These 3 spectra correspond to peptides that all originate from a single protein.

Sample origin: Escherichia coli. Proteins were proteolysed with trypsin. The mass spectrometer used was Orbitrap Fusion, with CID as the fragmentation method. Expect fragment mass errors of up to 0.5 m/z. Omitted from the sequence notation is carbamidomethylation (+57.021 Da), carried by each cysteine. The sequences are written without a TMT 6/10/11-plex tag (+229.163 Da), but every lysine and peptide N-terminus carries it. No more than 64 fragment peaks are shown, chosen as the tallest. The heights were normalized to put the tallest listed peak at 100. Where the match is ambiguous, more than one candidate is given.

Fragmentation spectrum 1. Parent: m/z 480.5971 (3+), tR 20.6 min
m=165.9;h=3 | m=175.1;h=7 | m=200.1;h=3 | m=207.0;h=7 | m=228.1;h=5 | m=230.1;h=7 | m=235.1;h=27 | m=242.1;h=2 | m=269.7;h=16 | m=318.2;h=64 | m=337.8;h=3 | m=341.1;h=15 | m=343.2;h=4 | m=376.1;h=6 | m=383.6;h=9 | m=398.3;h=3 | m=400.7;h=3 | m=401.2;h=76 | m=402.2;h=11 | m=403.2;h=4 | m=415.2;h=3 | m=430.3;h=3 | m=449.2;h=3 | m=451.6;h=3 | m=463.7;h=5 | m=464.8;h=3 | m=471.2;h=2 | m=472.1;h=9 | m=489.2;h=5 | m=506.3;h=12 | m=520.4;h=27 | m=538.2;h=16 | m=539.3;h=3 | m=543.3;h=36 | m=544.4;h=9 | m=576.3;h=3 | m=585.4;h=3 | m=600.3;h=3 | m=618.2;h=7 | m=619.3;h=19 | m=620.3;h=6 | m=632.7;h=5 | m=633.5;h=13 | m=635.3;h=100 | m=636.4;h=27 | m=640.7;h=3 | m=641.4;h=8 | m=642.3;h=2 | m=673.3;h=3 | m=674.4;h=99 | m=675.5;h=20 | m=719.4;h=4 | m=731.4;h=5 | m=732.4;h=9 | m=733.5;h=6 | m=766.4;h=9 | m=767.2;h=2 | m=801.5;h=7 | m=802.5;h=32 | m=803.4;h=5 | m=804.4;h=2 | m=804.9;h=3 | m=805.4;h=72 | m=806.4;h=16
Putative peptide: VTIMMPHPER (near certain, 99%)
Ion assignments:
m=165.9;h=3 [unassigned] | m=175.1;h=7 [y1] | m=200.1;h=3 [unassigned] | m=207.0;h=7 [unassigned] | m=228.1;h=5 [unassigned] | m=230.1;h=7 [unassigned] | m=235.1;h=27 [unassigned] | m=242.1;h=2 [unassigned] | m=269.7;h=16 [y4(2+)] | m=318.2;h=64 [y5(2+)] | m=337.8;h=3 [unassigned] | m=341.1;h=15 [unassigned] | m=343.2;h=4 [unassigned] | m=376.1;h=6 [unassigned] | m=383.6;h=9 [y6(2+)] | m=398.3;h=3 [unassigned] | m=400.7;h=3 [unassigned] | m=401.2;h=76 [y3] | m=402.2;h=11 [unassigned] | m=403.2;h=4 [unassigned] | m=415.2;h=3 [unassigned] | m=430.3;h=3 [b2] | m=449.2;h=3 [y7(2+)] | m=451.6;h=3 [unassigned] | m=463.7;h=5 [unassigned] | m=464.8;h=3 [unassigned] | m=471.2;h=2 [unassigned] | m=472.1;h=9 [unassigned] | m=489.2;h=5 [unassigned] | m=506.3;h=12 [unassigned] | m=520.4;h=27 [b7(2+)] | m=538.2;h=16 [y4] | m=539.3;h=3 [y4 13C] | m=543.3;h=36 [b3] | m=544.4;h=9 [b3 13C] | m=576.3;h=3 [unassigned] | m=585.4;h=3 [unassigned] | m=600.3;h=3 [unassigned] | m=618.2;h=7 [unassigned] | m=619.3;h=19 [unassigned] | m=620.3;h=6 [unassigned] | m=632.7;h=5 [unassigned] | m=633.5;h=13 [b9(2+)] | m=635.3;h=100 [y5] | m=636.4;h=27 [y5 13C] | m=640.7;h=3 [unassigned] | m=641.4;h=8 [unassigned] | m=642.3;h=2 [unassigned] | m=673.3;h=3 [unassigned] | m=674.4;h=99 [b4] | m=675.5;h=20 [b4 13C] | m=719.4;h=4 [unassigned] | m=731.4;h=5 [unassigned] | m=732.4;h=9 [unassigned] | m=733.5;h=6 [unassigned] | m=766.4;h=9 [y6] | m=767.2;h=2 [y6 13C] | m=801.5;h=7 [unassigned] | m=802.5;h=32 [unassigned] | m=803.4;h=5 [unassigned] | m=804.4;h=2 [unassigned] | m=804.9;h=3 [unassigned] | m=805.4;h=72 [b5] | m=806.4;h=16 [b5 13C]

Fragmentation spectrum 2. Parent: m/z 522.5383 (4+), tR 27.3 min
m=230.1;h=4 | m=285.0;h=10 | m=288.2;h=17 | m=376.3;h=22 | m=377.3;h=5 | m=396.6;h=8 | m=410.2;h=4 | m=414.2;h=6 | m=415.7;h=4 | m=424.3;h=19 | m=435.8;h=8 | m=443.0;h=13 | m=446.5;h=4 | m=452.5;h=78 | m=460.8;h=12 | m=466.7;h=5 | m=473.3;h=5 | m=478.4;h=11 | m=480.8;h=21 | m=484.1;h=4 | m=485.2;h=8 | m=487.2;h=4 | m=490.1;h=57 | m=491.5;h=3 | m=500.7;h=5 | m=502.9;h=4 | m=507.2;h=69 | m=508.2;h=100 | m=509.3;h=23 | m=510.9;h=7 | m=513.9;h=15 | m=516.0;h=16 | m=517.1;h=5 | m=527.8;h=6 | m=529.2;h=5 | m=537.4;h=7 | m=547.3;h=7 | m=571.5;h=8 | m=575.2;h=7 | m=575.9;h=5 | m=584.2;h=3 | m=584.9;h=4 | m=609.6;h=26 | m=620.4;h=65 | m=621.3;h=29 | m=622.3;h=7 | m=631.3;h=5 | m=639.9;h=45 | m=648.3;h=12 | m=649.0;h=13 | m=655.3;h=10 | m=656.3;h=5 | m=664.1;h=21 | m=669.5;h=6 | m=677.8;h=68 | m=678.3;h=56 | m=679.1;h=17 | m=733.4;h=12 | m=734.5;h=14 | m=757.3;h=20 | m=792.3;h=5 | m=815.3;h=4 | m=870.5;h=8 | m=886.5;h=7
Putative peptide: YDFHQEPAHILMK (near certain, 99%)
Ion assignments:
m=230.1;h=4 [unassigned] | m=285.0;h=10 [unassigned] | m=288.2;h=17 [unassigned] | m=376.3;h=22 [y1] | m=377.3;h=5 [y1 13C] | m=396.6;h=8 [b4(2+)] | m=410.2;h=4 [unassigned] | m=414.2;h=6 [unassigned] | m=415.7;h=4 [unassigned] | m=424.3;h=19 [unassigned] | m=435.8;h=8 [y5(2+)] | m=443.0;h=13 [unassigned] | m=446.5;h=4 [unassigned] | m=452.5;h=78 [b9(3+)] | m=460.8;h=12 [b5(2+)] | m=466.7;h=5 [unassigned] | m=473.3;h=5 [unassigned] | m=478.4;h=11 [y10(3+)] | m=480.8;h=21 [unassigned] | m=484.1;h=4 [unassigned] | m=485.2;h=8 [unassigned] | m=487.2;h=4 [unassigned] | m=490.1;h=57 [b10(3+)] | m=491.5;h=3 [unassigned] | m=500.7;h=5 [unassigned] | m=502.9;h=4 [unassigned] | m=507.2;h=69 [y2] | m=508.2;h=100 [b2] | m=509.3;h=23 [b2 13C] | m=510.9;h=7 [unassigned] | m=513.9;h=15 [unassigned] | m=516.0;h=16 [unassigned] | m=517.1;h=5 [unassigned] | m=527.8;h=6 [unassigned] | m=529.2;h=5 [unassigned] | m=537.4;h=7 [unassigned] | m=547.3;h=7 [unassigned] | m=571.5;h=8 [unassigned] | m=575.2;h=7 [unassigned] | m=575.9;h=5 [unassigned] | m=584.2;h=3 [unassigned] | m=584.9;h=4 [unassigned] | m=609.6;h=26 [b8(2+)] | m=620.4;h=65 [y3] | m=621.3;h=29 [y3 13C] | m=622.3;h=7 [unassigned] | m=631.3;h=5 [unassigned] | m=639.9;h=45 [unassigned] | m=648.3;h=12 [y9(2+)] | m=649.0;h=13 [unassigned] | m=655.3;h=10 [b3] | m=656.3;h=5 [b3 13C] | m=664.1;h=21 [unassigned] | m=669.5;h=6 [unassigned] | m=677.8;h=68 [b9(2+)] | m=678.3;h=56 [unassigned] | m=679.1;h=17 [unassigned] | m=733.4;h=12 [y4] | m=734.5;h=14 [b10(2+)] | m=757.3;h=20 [unassigned] | m=792.3;h=5 [b4] | m=815.3;h=4 [unassigned] | m=870.5;h=8 [y5] | m=886.5;h=7 [unassigned]

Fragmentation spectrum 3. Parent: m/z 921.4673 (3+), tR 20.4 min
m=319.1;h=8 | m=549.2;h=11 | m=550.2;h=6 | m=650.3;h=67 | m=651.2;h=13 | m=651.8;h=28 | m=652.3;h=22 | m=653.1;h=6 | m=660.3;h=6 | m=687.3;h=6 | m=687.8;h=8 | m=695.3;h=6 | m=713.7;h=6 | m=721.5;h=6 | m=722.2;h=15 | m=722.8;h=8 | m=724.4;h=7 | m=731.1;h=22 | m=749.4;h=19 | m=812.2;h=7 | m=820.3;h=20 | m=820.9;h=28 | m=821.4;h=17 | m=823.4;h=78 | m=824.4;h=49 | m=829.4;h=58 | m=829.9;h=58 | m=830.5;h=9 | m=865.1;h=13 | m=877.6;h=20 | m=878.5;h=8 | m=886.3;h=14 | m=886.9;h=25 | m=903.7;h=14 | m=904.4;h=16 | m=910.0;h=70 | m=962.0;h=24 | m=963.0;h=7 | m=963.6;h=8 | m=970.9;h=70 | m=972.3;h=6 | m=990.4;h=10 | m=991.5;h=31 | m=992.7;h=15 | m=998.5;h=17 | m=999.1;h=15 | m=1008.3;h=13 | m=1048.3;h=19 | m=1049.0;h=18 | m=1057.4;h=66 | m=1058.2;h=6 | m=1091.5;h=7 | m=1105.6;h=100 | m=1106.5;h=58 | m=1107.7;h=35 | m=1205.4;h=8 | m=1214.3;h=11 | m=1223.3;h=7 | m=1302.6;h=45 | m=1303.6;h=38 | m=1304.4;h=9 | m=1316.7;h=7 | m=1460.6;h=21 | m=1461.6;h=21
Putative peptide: VTETYPANPNGSPNGITAVTTESGR (near certain, 99%)
Ion assignments:
m=319.1;h=8 [y3] | m=549.2;h=11 [y5] | m=550.2;h=6 [unassigned] | m=650.3;h=67 [y6] | m=651.2;h=13 [y6 13C] | m=651.8;h=28 [y13(2+)] | m=652.3;h=22 [unassigned] | m=653.1;h=6 [unassigned] | m=660.3;h=6 [b4] | m=687.3;h=6 [unassigned] | m=687.8;h=8 [unassigned] | m=695.3;h=6 [y14(2+)] | m=713.7;h=6 [unassigned] | m=721.5;h=6 [unassigned] | m=722.2;h=15 [unassigned] | m=722.8;h=8 [unassigned] | m=724.4;h=7 [unassigned] | m=731.1;h=22 [b12(2+)] | m=749.4;h=19 [y7] | m=812.2;h=7 [unassigned] | m=820.3;h=20 [y8] | m=820.9;h=28 [y17-NH3(2+) or y17-H2O(2+)] | m=821.4;h=17 [unassigned] | m=823.4;h=78 [b5] | m=824.4;h=49 [b5 13C] | m=829.4;h=58 [y17(2+)] | m=829.9;h=58 [unassigned] | m=830.5;h=9 [unassigned] | m=865.1;h=13 [b15(2+)] | m=877.6;h=20 [y18-H2O(2+)] | m=878.5;h=8 [unassigned] | m=886.3;h=14 [unassigned] | m=886.9;h=25 [y18(2+)] | m=903.7;h=14 [unassigned] | m=904.4;h=16 [y9-NH3] | m=910.0;h=70 [unassigned] | m=962.0;h=24 [unassigned] | m=963.0;h=7 [unassigned] | m=963.6;h=8 [unassigned] | m=970.9;h=70 [y20(2+)] | m=972.3;h=6 [b17(2+)] | m=990.4;h=10 [unassigned] | m=991.5;h=31 [b7] | m=992.7;h=15 [b7 13C] | m=998.5;h=17 [b18-H2O(2+)] | m=999.1;h=15 [unassigned] | m=1008.3;h=13 [unassigned] | m=1048.3;h=19 [b19-H2O(2+)] | m=1049.0;h=18 [unassigned] | m=1057.4;h=66 [b19(2+)] | m=1058.2;h=6 [unassigned] | m=1091.5;h=7 [y11] | m=1105.6;h=100 [b8] | m=1106.5;h=58 [b8 13C] | m=1107.7;h=35 [unassigned] | m=1205.4;h=8 [unassigned] | m=1214.3;h=11 [unassigned] | m=1223.3;h=7 [unassigned] | m=1302.6;h=45 [y13] | m=1303.6;h=38 [y13 13C] | m=1304.4;h=9 [unassigned] | m=1316.7;h=7 [b10] | m=1460.6;h=21 [b12] | m=1461.6;h=21 [b12 13C]

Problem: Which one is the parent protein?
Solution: Phosphoribosylformylglycinamidine synthase (purL, Q8XA46).

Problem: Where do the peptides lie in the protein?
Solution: YDFHQEPAHILMK (280-292), VTETYPANPNGSPNGITAVTTESGR (1229-1253), VTIMMPHPER (1254-1263).

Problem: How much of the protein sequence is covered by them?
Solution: The peptides cover 48 of the 1295 residues, i.e. 4%.